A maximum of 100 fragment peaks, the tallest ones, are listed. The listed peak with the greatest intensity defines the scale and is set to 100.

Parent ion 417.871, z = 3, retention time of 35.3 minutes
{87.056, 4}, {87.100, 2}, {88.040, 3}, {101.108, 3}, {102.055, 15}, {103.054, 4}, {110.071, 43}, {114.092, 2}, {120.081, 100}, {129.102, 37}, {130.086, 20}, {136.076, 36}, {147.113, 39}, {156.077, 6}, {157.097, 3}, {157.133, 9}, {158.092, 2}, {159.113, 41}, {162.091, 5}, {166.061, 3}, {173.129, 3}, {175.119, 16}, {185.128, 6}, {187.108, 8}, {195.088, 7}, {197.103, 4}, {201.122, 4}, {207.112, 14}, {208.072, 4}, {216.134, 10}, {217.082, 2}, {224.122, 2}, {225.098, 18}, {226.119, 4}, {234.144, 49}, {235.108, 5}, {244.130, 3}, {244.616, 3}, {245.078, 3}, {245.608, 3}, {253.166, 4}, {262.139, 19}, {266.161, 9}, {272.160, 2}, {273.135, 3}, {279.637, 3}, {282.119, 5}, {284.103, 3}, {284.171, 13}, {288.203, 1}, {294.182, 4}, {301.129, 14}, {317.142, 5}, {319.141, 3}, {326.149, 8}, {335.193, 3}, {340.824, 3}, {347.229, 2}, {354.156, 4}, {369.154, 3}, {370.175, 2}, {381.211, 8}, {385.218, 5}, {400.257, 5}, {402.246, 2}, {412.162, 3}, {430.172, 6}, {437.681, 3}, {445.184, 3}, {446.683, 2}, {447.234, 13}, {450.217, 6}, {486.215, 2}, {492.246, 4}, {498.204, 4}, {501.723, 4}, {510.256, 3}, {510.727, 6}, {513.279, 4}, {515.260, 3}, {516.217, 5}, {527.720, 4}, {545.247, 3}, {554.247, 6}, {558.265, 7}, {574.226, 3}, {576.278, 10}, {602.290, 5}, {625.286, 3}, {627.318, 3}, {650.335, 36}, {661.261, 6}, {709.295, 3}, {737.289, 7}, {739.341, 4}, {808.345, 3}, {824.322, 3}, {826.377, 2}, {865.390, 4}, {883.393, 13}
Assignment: LRDQNDESFK
How sure: high
Elemental formula: C52H82N16O20; Calculated mass: 1250.5891 Da; Cleavages seen: 7 of 9; Source protein: RING finger protein PSH1 (PSH1, Q12161); Position in protein: 96-105; Residues whose order the peaks leave open: L1-D3
Annotated peaks: {"147.113": "y1", "294.182": "y2", "381.211": "y3", "510.256": "y4", "625.286": "y5", "385.218": "b3", "513.279": "b4", "627.318": "b5", "129.102": "y1-H2O", "130.086": "y1-NH3", "492.246": "y4-H2O", "253.166": "b2-NH3", "87.056": "N immonium", "88.040": "D immonium", "101.108": "K immonium", "102.055": "E immonium", "120.081": "F immonium"}

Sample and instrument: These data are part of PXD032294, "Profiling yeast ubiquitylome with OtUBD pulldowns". The sample material stems from Saccharomyces cerevisiae. Experimental condition: material: whole cell lysate, affinity pulldown eluate; medium: YPD; time: mid-exponential phase. The peptides result from digestion with trypsin. Instrument for these spectra: Q Exactive.